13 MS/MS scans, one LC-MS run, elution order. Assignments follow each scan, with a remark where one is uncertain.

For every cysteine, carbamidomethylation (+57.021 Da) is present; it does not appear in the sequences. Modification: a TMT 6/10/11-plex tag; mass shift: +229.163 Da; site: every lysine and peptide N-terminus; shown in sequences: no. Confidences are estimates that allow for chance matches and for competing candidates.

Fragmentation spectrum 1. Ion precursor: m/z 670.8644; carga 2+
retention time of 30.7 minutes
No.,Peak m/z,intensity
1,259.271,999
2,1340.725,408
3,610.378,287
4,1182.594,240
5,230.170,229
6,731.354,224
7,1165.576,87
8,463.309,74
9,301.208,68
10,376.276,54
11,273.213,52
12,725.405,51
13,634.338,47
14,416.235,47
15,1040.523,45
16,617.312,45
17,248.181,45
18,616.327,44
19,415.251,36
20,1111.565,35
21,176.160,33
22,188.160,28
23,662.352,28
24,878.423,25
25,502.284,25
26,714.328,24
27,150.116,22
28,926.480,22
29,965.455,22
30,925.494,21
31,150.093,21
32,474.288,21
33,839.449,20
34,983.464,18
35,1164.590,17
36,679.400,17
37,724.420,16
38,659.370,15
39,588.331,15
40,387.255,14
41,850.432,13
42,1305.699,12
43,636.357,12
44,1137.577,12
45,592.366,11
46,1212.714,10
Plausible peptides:
* ANSNN[Deamidated]FSK [very likely, 95%]
* ANSN[Deamidated]NFSK [long shot, 5%]
Molecular formula: C52[13C]8H95N13[15N]2O19; Calculated monoisotopic mass: 1339.7138 Da; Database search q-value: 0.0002; Protein match: Small, acid-soluble spore protein gamma-type (sspE, P07784); Position in protein: 2-9
Ion assignments (first sequence): 376.276: y1, 463.309: y2, 610.378: y3, 725.405: y4, 839.449: y5, 926.480: y6, 1040.523: y7, 301.208: b1, 415.251: b2, 502.284: b3, 616.327: b4, 731.354: b5, 878.423: b6, 965.455: b7, 592.366: y3-H2O, 714.328: b5-NH3, 273.213: a1, 387.255: a2, 474.288: a3, 588.331: a4, 850.432: a6, 662.352: parent-NH3^2+, 1340.725: parent, 230.170: intact tag

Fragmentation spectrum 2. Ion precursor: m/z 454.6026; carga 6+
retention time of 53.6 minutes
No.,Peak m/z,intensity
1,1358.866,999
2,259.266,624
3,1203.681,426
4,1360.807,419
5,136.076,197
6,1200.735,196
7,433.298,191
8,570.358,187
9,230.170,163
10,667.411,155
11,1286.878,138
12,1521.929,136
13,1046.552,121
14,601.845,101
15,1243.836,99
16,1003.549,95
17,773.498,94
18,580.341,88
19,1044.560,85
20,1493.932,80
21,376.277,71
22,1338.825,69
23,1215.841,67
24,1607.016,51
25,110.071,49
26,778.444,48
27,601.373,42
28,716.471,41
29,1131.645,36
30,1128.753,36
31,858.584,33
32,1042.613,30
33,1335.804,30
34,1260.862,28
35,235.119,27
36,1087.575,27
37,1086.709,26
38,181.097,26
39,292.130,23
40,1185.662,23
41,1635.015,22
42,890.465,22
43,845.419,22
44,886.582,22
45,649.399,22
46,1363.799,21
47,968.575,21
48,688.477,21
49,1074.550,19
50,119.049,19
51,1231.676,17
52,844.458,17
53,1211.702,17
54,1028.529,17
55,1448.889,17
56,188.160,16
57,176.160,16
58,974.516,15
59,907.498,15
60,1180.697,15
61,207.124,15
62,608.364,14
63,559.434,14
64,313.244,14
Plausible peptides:
* KEGLKDYLYQEPHGK with an M+1 precursor [near certain, 99%]
Molecular formula: C114[13C]16H205N25[15N]4O33; Calculated monoisotopic mass: 2720.5673 Da; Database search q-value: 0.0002; Protein match: Spore coat protein G (cotG, P39801); Position in protein: 18-32
Ion assignments: 376.277: y1, 433.298: y2, 570.358: y3, 667.411: y4, 1087.575: y7, 716.471: b2, 773.498: b3, 886.582: b4, 1243.836: b5, 1358.866: b6, 1521.929: b7, 1635.015: b8, 649.399: y4-H2O, 778.444: y5-H2O, 559.434: a1, 688.477: a2, 858.584: a4, 1215.841: a5, 1493.932: a7, 1607.016: a8, 207.124: int PH-CO, 235.119: int PH, 292.130: int YQ, 110.071: immonium H, 136.076: immonium Y, 230.170: intact tag

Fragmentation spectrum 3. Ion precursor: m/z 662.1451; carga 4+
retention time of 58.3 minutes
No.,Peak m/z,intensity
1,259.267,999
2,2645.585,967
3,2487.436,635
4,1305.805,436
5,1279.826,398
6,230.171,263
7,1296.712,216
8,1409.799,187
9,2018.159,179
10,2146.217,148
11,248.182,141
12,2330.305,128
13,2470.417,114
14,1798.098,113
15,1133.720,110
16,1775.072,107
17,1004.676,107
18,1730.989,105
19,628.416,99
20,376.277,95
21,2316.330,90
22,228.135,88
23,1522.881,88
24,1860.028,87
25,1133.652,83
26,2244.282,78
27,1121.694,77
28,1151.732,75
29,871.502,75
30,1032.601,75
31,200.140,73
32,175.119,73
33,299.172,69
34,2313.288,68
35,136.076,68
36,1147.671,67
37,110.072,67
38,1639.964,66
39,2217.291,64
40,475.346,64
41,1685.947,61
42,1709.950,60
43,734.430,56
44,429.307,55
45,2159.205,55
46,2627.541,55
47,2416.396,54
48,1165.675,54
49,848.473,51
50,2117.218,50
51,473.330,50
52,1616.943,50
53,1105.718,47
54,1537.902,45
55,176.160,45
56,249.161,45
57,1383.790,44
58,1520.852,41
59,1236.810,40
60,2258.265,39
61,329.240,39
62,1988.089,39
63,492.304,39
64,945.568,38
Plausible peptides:
* VYLENPKKDQN[Deamidated]QVILR [likely, 70%]
* VYLENPKKDQ[Deamidated]NQVILR [long shot, 5%]
Ion assignments (first sequence): 175.119: y1, 628.416: y5, 871.502: y7, 1798.098: y11, 329.240: b1, 492.304: b2, 734.430: b4, 848.473: b5, 1775.072: b9, 2018.159: b11, 2146.217: b12, 136.076: immonium Y, 230.171: intact tag

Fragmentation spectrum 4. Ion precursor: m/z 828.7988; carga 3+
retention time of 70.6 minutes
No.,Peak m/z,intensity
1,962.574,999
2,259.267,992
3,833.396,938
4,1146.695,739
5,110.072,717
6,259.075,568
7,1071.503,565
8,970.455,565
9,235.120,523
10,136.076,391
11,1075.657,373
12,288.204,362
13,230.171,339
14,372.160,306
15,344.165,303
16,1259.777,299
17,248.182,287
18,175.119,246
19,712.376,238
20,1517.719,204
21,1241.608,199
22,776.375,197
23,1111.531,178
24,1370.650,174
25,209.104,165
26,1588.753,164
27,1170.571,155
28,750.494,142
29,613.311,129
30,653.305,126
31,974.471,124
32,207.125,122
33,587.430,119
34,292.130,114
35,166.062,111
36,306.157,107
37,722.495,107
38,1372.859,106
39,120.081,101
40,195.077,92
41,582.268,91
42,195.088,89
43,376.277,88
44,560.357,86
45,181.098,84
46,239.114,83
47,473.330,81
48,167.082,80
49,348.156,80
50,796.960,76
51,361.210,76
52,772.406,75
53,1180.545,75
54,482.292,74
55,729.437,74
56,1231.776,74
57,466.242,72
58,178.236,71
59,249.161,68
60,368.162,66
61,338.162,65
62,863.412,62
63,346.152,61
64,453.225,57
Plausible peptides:
* KYPDLAIIHFDAHTDLR with an M+1 precursor [near certain, 99%]
Molecular formula: C109[13C]8H181N27[15N]2O30; Calculated monoisotopic mass: 2482.3738 Da; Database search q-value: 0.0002; Protein match: Agmatinase (speB, P70999); Position in protein: 125-141
Ion assignments: 175.119: y1, 288.204: y2, 712.376: y6, 974.471: y8, 1111.531: y9, 587.430: b1, 750.494: b2, 962.574: b4, 1075.657: b5, 1146.695: b6, 1259.777: b7, 1372.859: b8, 722.495: a2, 110.072: immonium H, 120.081: immonium F, 136.076: immonium Y, 230.171: intact tag

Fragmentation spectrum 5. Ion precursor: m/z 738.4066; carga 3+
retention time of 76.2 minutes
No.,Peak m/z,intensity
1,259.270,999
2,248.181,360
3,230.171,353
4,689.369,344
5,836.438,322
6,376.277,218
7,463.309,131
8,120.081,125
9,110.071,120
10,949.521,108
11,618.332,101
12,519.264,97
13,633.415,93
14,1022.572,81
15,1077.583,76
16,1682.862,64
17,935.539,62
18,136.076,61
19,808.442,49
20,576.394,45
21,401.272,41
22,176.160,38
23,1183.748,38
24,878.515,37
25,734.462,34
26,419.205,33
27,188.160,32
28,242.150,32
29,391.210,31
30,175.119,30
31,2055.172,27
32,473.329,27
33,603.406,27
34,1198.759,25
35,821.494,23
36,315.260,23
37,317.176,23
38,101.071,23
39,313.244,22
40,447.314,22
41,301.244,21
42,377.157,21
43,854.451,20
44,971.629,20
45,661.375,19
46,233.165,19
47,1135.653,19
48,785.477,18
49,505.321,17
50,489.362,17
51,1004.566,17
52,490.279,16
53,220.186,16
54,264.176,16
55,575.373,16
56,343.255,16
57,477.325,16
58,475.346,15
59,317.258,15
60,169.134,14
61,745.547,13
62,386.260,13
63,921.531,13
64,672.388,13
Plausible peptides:
* SSDVAFLQLSGGSTGLSK with an M+1 precursor [very likely, 85%]
Molecular formula: C91[13C]8H164N22[15N]2O32; Calculated monoisotopic mass: 2211.2153 Da; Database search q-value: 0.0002; Protein match: 2,3-dihydroxybenzoate-AMP ligase (dhbE, P40871); Position in protein: 181-198
Ion assignments: 376.277: y1, 463.309: y2, 576.394: y3, 633.415: y4, 734.462: y5, 821.494: y6, 878.515: y7, 935.539: y8, 1022.572: y9, 1135.653: y10, 519.264: b3, 618.332: b4, 689.369: b5, 836.438: b6, 949.521: b7, 1077.583: b8, 1004.566: y9-H2O, 661.375: a5, 808.442: a6, 921.531: a7, 242.150: int LQ, 101.071: immonium Q, 120.081: immonium F, 230.171: intact tag

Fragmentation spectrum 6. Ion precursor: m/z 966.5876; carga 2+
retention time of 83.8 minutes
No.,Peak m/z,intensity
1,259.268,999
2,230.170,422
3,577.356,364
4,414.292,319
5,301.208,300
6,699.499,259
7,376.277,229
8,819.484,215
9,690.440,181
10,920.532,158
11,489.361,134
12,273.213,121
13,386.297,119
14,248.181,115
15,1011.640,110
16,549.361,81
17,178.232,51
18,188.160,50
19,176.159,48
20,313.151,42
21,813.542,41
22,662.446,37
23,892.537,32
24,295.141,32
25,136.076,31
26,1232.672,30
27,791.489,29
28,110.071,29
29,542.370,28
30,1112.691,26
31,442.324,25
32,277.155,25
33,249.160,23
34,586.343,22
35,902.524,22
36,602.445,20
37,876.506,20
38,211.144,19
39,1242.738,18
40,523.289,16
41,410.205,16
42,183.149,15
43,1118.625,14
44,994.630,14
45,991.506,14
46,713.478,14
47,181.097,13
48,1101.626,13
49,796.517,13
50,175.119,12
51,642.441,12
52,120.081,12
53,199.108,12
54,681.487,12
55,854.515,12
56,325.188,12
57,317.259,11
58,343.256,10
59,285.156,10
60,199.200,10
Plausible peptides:
* AIYIETPTNPLLK with an M+1 precursor [near certain, 99%]
Molecular formula: C85[13C]8H153N17[15N]2O24; Calculated monoisotopic mass: 1930.1545 Da; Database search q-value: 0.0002; Protein match: Cystathionine gamma-lyase (mccB, O05394); Position in protein: 137-149
Ion assignments: 376.277: y1, 489.361: y2, 602.445: y3, 699.499: y4, 813.542: y5, 1011.640: y7, 1112.691: y8, 301.208: b1, 414.292: b2, 577.356: b3, 690.440: b4, 819.484: b5, 920.532: b6, 1118.625: b8, 1232.672: b9, 681.487: y4-H2O, 796.517: y5-NH3, 902.524: b6-H2O, 273.213: a1, 386.297: a2, 549.361: a3, 662.446: a4, 791.489: a5, 892.537: a6, 181.097: int TP-H2O, 183.149: int PL-CO, 199.108: int TP, 211.144: int PL, 249.160: int IY-CO, 277.155: int IY, 295.141: int PTN-H2O, 313.151: int PTN, 325.188: int NPL, 410.205: int PTNP, 523.289: int PTNPL, 136.076: immonium Y, 230.170: intact tag

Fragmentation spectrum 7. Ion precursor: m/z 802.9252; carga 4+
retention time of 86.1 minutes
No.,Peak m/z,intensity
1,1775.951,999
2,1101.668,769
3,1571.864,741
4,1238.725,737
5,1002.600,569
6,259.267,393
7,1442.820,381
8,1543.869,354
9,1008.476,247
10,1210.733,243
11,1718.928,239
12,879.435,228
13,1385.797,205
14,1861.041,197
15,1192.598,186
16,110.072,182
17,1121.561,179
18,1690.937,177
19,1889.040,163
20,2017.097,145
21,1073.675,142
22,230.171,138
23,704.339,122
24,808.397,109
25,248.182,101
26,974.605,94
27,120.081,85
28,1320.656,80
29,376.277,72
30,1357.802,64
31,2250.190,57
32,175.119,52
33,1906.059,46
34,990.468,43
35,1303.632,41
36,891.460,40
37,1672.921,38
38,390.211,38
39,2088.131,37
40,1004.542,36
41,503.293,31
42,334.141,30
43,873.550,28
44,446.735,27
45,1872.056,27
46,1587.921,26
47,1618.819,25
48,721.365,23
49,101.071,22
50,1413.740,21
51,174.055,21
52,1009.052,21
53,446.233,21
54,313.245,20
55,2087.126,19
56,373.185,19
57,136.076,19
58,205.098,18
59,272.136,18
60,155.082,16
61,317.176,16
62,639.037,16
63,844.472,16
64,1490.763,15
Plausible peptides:
* AKGGTEVHFGEFGIQALEASW[Dioxidation]ITNR [very likely, 90%]
Molecular formula: C138[13C]8H224N36[15N]2O43; Calculated monoisotopic mass: 3207.6719 Da; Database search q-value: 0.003; Protein match: Large ribosomal subunit protein uL16 (rplP, P14577); Position in protein: 21-45
Ion assignments: 175.119: y1, 390.211: y3, 503.293: y4, 721.365: y5, 808.397: y6, 879.435: y7, 1008.476: y8, 1121.561: y9, 1192.598: y10, 1320.656: y11, 1490.763: y13, 873.550: b5, 1002.600: b6, 1101.668: b7, 1238.725: b8, 1385.797: b9, 1442.820: b10, 1571.864: b11, 1718.928: b12, 1775.951: b13, 1889.040: b14, 2017.097: b15, 1009.052: b15^2+, 2088.131: b16, 272.136: y2-NH3, 373.185: y3-NH3, 704.339: y5-NH3, 990.468: y8-H2O, 1303.632: y11-NH3, 974.605: a6, 1073.675: a7, 1210.733: a8, 1357.802: a9, 1543.869: a11, 1690.937: a12, 1861.041: a14, 205.098: int FG, 334.141: int FGE, 101.071: immonium Q, 110.072: immonium H, 120.081: immonium F, 230.171: intact tag

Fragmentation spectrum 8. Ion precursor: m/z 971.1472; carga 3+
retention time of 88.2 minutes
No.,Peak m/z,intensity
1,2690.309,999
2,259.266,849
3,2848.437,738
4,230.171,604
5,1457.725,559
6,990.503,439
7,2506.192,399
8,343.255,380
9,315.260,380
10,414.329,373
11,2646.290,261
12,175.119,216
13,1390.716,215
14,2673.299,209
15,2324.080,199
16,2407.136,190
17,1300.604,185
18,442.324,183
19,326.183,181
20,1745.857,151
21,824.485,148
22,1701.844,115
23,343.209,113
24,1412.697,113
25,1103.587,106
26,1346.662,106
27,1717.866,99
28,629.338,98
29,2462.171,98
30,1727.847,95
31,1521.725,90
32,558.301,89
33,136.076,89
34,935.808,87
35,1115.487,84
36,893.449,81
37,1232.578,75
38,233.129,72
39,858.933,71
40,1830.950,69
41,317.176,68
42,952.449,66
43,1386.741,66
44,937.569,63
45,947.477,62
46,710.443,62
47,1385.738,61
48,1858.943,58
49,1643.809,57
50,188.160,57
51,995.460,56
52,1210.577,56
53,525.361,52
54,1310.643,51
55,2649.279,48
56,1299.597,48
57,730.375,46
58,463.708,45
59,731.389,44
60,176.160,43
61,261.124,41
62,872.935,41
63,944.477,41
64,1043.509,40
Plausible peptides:
* IVM[Oxidation]GQNLYGYDWTLPYTAGGTPAR + a sodium ion in place of a proton (+21.982 Da) (site open) [toss-up, 40%]
Ion assignments: 175.119: y1, 343.209: y3, 558.301: y6, 629.338: y7, 893.449: y9, 990.503: y10, 1103.587: y11, 1390.716: y13, 343.255: b1, 442.324: b2, 1521.725: b11, 326.183: y3-NH3, 525.361: b3-CH4SO, 710.443: b5-CH4SO, 824.485: b6-CH4SO, 937.569: b7-CH4SO, 1457.725: b11-CH4SO, 1643.809: b12-CH4SO, 2649.279: b22-NH3, 315.260: a1, 414.329: a2, 136.076: immonium Y, 230.171: intact tag

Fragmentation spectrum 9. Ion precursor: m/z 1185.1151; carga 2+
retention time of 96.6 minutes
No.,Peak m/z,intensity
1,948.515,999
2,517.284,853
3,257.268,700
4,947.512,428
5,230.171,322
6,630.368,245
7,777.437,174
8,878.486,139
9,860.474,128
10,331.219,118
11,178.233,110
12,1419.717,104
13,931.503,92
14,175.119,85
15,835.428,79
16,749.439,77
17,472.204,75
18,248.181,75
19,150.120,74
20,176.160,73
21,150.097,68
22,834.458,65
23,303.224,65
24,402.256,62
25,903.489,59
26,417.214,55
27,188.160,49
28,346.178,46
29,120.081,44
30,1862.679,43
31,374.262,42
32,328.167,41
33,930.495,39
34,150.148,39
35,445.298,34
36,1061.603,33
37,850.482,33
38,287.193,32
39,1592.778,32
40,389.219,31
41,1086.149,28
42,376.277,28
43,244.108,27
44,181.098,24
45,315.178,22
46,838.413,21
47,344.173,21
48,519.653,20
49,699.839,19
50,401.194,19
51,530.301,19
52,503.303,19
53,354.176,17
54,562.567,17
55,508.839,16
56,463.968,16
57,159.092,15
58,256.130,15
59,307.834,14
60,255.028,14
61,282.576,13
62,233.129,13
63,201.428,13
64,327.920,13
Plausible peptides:
* TADLFTAPSATDPTFALGWR with an M+2 precursor [very likely, 90%]
Molecular formula: C106[13C]4H164N25[15N]O32; Calculated monoisotopic mass: 2366.2110 Da; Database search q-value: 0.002; Protein match: N-acetylmuramyl-L-alanine amidase (amiE, O05213); Position in protein: 339-358
Ion assignments: 175.119: y1, 947.512: y8, 331.219: b1, 402.256: b2, 517.284: b3, 630.368: b4, 777.437: b5, 878.486: b6, 344.173: y2-NH3, 401.194: y3-NH3, 860.474: b6-H2O, 931.503: b7-H2O, 303.224: a1, 374.262: a2, 749.439: a5, 244.108: int GW, 256.130: int APS, 328.167: int PTF-H2O, 346.178: int PTF, 389.219: int FALG, 417.214: int FTAP, 472.204: int PSATD, 530.301: int PTFAL, 120.081: immonium F, 159.092: immonium W, 230.171: intact tag, 948.515: y8 M+1

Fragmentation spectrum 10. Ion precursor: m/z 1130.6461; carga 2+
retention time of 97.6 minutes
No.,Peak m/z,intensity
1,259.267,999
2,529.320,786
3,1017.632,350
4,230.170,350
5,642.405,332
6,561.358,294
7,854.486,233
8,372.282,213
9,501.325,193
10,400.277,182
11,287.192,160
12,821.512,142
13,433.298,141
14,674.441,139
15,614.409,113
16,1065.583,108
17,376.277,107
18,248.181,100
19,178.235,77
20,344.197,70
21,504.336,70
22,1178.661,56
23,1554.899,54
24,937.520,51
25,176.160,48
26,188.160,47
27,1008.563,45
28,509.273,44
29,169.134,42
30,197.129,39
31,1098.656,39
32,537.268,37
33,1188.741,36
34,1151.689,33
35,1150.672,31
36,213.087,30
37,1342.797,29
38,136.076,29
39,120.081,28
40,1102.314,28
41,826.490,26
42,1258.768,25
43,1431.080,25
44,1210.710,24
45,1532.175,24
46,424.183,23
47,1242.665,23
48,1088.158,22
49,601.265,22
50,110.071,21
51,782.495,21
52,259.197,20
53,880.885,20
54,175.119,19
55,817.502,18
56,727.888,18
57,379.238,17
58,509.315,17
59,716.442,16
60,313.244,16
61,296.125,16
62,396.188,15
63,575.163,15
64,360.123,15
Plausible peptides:
* GIELPDM[Oxidation]AGLPVFIGAGK with an M+1 precursor [near certain, 99%]
Molecular formula: C98[13C]8H173N21[15N]2O28S; Calculated monoisotopic mass: 2258.2750 Da; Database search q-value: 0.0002; Protein match: Putative hydrolase MhqD (mhqD, O34842); Position in protein: 131-148
Ion assignments: 376.277: y1, 433.298: y2, 504.336: y3, 561.358: y4, 674.441: y5, 821.512: y6, 1017.632: y8, 1258.768: y11, 287.192: b1, 400.277: b2, 529.320: b3, 642.405: b4, 854.486: b6, 1242.665: b10, 937.520: b7-CH4SO, 1008.563: b8-CH4SO, 1065.583: b9-CH4SO, 1178.661: b10-CH4SO, 259.197: a1, 372.282: a2, 501.325: a3, 614.409: a4, 826.490: a6, 169.134: int PV-CO, 197.129: int PV, 213.087: int PD, 344.197: int PVF, 360.123: int PDM[Oxidation], 601.265: int PDM[Oxidation]AGL, 120.081: immonium F, 230.170: intact tag

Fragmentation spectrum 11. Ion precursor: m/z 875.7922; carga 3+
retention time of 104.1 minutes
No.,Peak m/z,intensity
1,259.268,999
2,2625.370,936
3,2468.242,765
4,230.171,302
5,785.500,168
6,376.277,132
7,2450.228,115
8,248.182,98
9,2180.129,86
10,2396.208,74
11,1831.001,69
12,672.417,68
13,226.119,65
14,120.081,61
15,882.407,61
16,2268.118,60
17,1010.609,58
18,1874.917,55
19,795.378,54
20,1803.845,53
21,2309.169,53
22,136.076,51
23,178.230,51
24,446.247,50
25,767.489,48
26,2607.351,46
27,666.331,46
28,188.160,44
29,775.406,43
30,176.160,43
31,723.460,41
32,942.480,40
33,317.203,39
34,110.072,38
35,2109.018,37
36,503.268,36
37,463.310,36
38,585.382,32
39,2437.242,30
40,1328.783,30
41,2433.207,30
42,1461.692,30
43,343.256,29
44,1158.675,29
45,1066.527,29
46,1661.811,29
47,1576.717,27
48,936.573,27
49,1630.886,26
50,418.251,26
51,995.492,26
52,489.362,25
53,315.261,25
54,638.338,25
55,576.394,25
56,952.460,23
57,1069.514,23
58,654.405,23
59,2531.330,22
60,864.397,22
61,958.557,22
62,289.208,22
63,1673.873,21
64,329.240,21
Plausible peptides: unassigned

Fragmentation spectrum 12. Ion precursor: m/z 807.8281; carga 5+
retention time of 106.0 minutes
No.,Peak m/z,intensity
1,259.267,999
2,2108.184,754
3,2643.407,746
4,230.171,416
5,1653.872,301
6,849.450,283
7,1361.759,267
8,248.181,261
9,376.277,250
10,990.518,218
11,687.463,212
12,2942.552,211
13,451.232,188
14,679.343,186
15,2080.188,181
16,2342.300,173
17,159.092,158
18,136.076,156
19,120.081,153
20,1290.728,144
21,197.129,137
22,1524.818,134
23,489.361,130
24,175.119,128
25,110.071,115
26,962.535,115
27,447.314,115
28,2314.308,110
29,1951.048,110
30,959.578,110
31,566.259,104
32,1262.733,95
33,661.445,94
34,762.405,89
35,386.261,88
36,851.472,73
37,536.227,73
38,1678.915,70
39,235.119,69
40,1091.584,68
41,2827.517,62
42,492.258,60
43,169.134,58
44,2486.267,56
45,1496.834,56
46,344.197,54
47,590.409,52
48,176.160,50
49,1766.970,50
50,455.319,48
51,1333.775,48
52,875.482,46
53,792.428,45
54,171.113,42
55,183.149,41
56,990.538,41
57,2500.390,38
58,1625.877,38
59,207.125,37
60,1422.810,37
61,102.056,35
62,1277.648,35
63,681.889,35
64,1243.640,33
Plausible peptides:
* WGEKPSFAYEPKPHWDIADELGILDFER with an M+2 precursor [near certain, 99%]
Molecular formula: C181[13C]12H281N40[15N]3O51; Calculated monoisotopic mass: 4032.1030 Da; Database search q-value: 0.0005; Protein match: Serine--tRNA ligase (serS, P37464); Position in protein: 127-154
Ion assignments: 175.119: y1, 451.232: y3, 566.259: y4, 679.343: y5, 792.428: y6, 849.450: y7, 962.535: y8, 1091.584: y9, 1277.648: y11, 959.578: b4, 1290.728: b7, 1361.759: b8, 1524.818: b9, 1653.872: b10, 2108.184: b12, 2342.300: b14, 2643.407: b16, 2827.517: b18, 2942.552: b19, 1262.733: a7, 1333.775: a8, 1496.834: a9, 1625.877: a10, 2080.188: a12, 2314.308: a14, 171.113: int LG, 207.125: int PH-CO, 235.119: int PH, 455.319: int KP, 536.227: int PHWD, 990.538: int PKPHWD, 102.056: immonium E, 110.071: immonium H, 120.081: immonium F, 136.076: immonium Y, 159.092: immonium W, 230.171: intact tag

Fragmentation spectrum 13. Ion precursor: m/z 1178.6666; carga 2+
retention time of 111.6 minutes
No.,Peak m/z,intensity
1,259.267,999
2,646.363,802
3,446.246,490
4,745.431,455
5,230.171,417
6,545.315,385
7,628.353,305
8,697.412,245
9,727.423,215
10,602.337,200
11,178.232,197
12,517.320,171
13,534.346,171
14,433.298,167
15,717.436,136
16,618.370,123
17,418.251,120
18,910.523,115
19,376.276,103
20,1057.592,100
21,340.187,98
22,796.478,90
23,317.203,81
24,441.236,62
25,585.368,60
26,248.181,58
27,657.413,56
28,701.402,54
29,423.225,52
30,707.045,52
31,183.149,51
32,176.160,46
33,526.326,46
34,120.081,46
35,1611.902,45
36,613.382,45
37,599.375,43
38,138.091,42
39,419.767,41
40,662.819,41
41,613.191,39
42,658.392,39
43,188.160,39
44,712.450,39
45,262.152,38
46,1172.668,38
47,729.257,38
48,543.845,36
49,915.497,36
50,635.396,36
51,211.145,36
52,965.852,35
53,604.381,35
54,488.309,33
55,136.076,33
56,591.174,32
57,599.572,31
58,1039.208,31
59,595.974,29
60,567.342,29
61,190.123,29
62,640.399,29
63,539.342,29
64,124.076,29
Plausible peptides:
* SEVTVPLETLFNVYTGK with an M+1 precursor [near certain, 99%]
Molecular formula: C103[13C]8H177N21[15N]2O32; Calculated monoisotopic mass: 2354.3139 Da; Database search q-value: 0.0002; Protein match: Uncharacterized protein YqfD (yqfD, P54469); Position in protein: 252-268
Ion assignments: 376.276: y1, 433.298: y2, 534.346: y3, 697.412: y4, 796.478: y5, 910.523: y6, 1057.592: y7, 317.203: b1, 446.246: b2, 545.315: b3, 646.363: b4, 745.431: b5, 628.353: b4-H2O, 727.423: b5-H2O, 418.251: a2, 517.320: a3, 618.370: a4, 717.436: a5, 183.149: int PL-CO, 211.145: int PL, 340.187: int PLE, 441.236: int PLET, 120.081: immonium F, 136.076: immonium Y, 230.171: intact tag

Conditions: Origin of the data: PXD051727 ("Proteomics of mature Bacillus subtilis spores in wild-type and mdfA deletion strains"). Source organism: Bacillus subtilis PY79. The enzyme used for digestion was trypsin. Analysis was carried out on Orbitrap Fusion.